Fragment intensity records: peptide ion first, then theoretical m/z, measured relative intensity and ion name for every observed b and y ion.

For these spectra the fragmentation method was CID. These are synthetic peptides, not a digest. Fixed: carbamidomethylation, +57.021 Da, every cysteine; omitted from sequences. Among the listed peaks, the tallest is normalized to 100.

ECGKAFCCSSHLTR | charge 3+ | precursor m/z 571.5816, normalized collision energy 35
175.119 8 y1
195.129 4 y3++
238.102 2 b4++
263.658 12 y4++
273.621 3 b5++
276.167 17 y2
290.081 7 b2
307.174 7 y5++
347.102 5 b3
347.155 5 b6++
350.690 9 y6++
389.251 33 y3
427.170 13 b7++
430.706 18 y7++
475.197 17 b4
507.186 15 b8++
510.721 29 y8++
526.310 49 y4
550.702 39 b9++
584.255 34 y9++
594.218 4 b10++
613.342 35 y5
619.774 85 y10++
662.747 6 b11++
683.821 8 y11++
693.302 7 b6
700.374 45 y6
712.332 100 y12++
719.289 7 b12++
769.813 17 b13++
792.347 9 y13++
853.333 3 b7
860.404 23 y7
1013.364 3 b8
1020.435 1 y8
1187.428 2 b10
1238.541 1 y10

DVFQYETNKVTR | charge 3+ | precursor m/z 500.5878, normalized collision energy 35
175.119 1 y1
188.121 1 y3++
215.103 7 b2
252.169 1 y4++
276.167 1 y2
309.190 1 y5++
359.714 1 y6++
362.171 1 b3
375.235 1 y3
424.235 1 y7++
490.230 1 b4
503.330 1 y4
505.767 2 y8++
563.264 1 b9++
569.796 9 y9++
612.798 1 b10++
617.373 1 y5
643.330 100 y10++
653.293 1 b5
663.322 1 b11++
692.865 1 y11++
718.421 1 y6
782.336 1 b6
847.463 1 y7
883.383 1 b7
997.426 1 b8
1010.527 1 y8
1125.521 1 b9

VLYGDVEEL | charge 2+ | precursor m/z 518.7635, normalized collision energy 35
213.160 1 b2
261.145 31 y2
376.223 1 b3
390.187 7 y3
433.245 1 b4
489.255 1 y4
604.282 1 y5
647.340 19 b6
661.304 1 y6
776.383 100 b7
824.367 1 y7
905.425 20 b8

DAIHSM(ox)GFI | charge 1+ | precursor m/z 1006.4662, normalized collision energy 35
279.170 1 y2
300.155 1 b3
336.192 1 y3
437.214 21 b4
483.227 1 y4
524.246 22 b5
570.259 4 y5
671.282 20 b6
707.318 51 y6
728.303 17 b7
820.402 13 y7
875.372 100 b8
891.439 14 y8

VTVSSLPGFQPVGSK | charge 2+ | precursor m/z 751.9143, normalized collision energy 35
291.166 2 y3
300.192 1 b3
387.224 1 b4
390.235 1 y4
410.222 1 y8++
458.748 1 y9++
474.256 2 b5
487.287 10 y5
515.290 1 y10++
587.340 17 b6
602.322 1 y12++
615.346 5 y6
651.856 7 y13++
684.393 1 b7
702.380 2 y14++
741.414 1 b8
762.414 2 y7
819.436 3 y8
888.483 3 b9
916.489 100 y9
1016.541 6 b10
1029.573 7 y10
1113.594 1 b11
1116.605 4 y11
1203.637 4 y12
1212.662 3 b12
1269.684 1 b13
1302.705 1 y13
1356.716 1 b14

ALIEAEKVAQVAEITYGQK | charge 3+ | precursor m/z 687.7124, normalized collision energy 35
275.171 6 y2
298.213 8 b3
332.193 23 y3
355.198 2 y6++
378.219 1 b7++
419.719 6 y7++
427.255 13 b4
455.237 9 y8++
463.271 6 b9++
495.256 68 y4
498.292 8 b5
504.772 9 y9++
527.301 37 b10++
568.801 9 y10++
576.835 74 b11++
596.304 72 y5
604.320 8 y11++
612.353 52 b12++
627.335 30 b6
653.854 2 y12++
676.875 86 b13++
709.388 54 y6
717.901 3 y13++
733.417 51 b14++
755.430 7 b7
782.422 14 y14++
783.940 100 b15++
817.941 25 y15++
838.430 87 y7
854.498 15 b8
865.472 13 b16++
882.462 52 y16++
909.468 75 y8
925.535 25 b9
1008.536 18 y9
1053.594 29 b10
1136.595 4 y10
1152.662 15 b11
1207.632 1 y11
1223.699 7 b12
1352.742 4 b13
1465.826 2 b14
1566.874 1 b15

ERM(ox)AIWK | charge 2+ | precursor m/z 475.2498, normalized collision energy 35
147.113 13 y1
259.160 1 y4++
286.151 5 b2
309.157 1 b5++
333.192 55 y2
402.197 7 b6++
410.729 100 y6++
433.186 5 b3
446.276 9 y3
504.223 6 b4
517.313 4 y4
617.308 88 b5
664.349 6 y5
803.387 69 b6
820.450 4 y6

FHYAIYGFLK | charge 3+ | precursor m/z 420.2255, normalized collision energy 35
143.071 1 b2++
147.113 6 y1
224.603 1 b3++
232.647 3 y4++
260.121 8 b4++
260.197 8 y2
285.135 6 b2
314.179 99 y5++
316.663 38 b5++
370.721 11 y6++
398.195 100 b6++
406.239 12 y7++
407.265 14 y3
426.706 1 b7++
448.198 2 b3
464.287 74 y4
500.240 10 b8++
519.235 34 b4
556.782 7 b9++
627.350 99 y5
632.319 48 b5
740.434 3 y6
795.382 6 b6
852.404 1 b7
999.472 1 b8

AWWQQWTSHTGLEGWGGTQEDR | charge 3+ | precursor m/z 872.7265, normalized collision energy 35
258.124 4 b2
274.127 1 y4++
290.146 5 y2
353.162 2 y6++
419.188 6 y3
444.203 6 b3
474.712 6 y8++
503.223 12 y9++
547.247 8 y4
567.744 15 y10++
572.262 5 b4
606.273 2 b9++
624.286 11 y11++
648.295 13 y5
652.797 6 y12++
656.797 6 b10++
685.307 11 b11++
700.320 13 b5
703.321 10 y13++
705.316 44 y6
741.849 39 b12++
762.338 100 y7
771.850 16 y14++
806.371 89 b13++
815.366 22 y15++
834.881 60 b14++
886.399 7 b6
927.921 40 b15++
948.417 34 y8
956.432 64 b16++
958.930 17 y17++
987.447 14 b7
1005.438 60 y9
1022.959 23 y18++
1035.466 14 b18++
1074.479 4 b8
1086.988 8 y19++
1099.496 10 b19++
1134.481 21 y10
1164.017 3 b20++
1180.028 16 y20++
1211.538 7 b9
1221.530 13 b21++
1247.565 4 y11
1304.587 3 y12
1312.586 3 b10
1369.607 3 b11
1405.634 2 y13
1482.691 7 b12
1542.693 1 y14
1611.734 4 b13
1668.755 4 b14

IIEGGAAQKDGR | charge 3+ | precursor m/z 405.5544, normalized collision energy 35
174.087 1 y3++
175.119 1 y1
227.175 12 b2
232.140 3 y2
238.135 1 y4++
302.164 1 y5++
337.683 1 y6++
347.167 1 y3
356.218 2 b3
373.201 1 y7++
401.712 1 y8++
413.239 1 b4
430.223 11 y9++
470.261 1 b5
475.262 1 y4
494.744 100 y10++
520.772 1 b11++
541.298 1 b6
551.286 6 y11++
603.321 1 y5
612.335 1 b7
674.358 1 y6
740.394 1 b8
745.395 1 y7
802.417 1 y8
859.438 1 y9
868.489 1 b9
1101.565 1 y11

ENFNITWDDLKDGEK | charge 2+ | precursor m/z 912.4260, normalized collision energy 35
276.155 1 y2
333.177 11 y3
391.161 2 b3
448.204 11 y4
460.222 1 y8++
505.204 4 b4
553.262 1 y9++
576.299 6 y5
603.786 2 y10++
618.288 11 b5
660.328 2 y11++
688.828 1 b11++
689.383 21 y6
717.349 8 y12++
719.336 4 b6
746.341 1 b12++
790.883 22 y13++
804.410 24 y7
839.373 2 b14++
847.905 12 y14++
905.415 1 b7
919.437 12 y8
1020.442 4 b8
1105.516 41 y9
1135.469 5 b9
1206.564 100 y10
1248.553 2 b10
1319.648 14 y11
1376.648 1 b11
1433.691 7 y12
1491.675 12 b12
1548.697 1 b13
1580.759 2 y13
1677.739 5 b14
1694.802 1 y14

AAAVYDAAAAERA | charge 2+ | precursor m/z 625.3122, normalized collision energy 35
214.119 13 b3
246.156 13 y2
294.659 1 y6++
313.187 28 b4
330.177 1 y7++
375.199 26 y3
387.691 1 y8++
446.236 56 y4
469.222 2 y9++
476.250 20 b5
517.273 59 y5
518.757 17 y10++
588.310 35 y6
589.794 8 y12++
591.277 14 b6
659.347 22 y7
662.314 24 b7
733.352 44 b8
774.374 48 y8
804.389 45 b9
875.426 24 b10
937.437 100 y9
1004.468 19 b11
1036.506 13 y10
1107.543 6 y11
1160.569 1 b12
1178.580 1 y12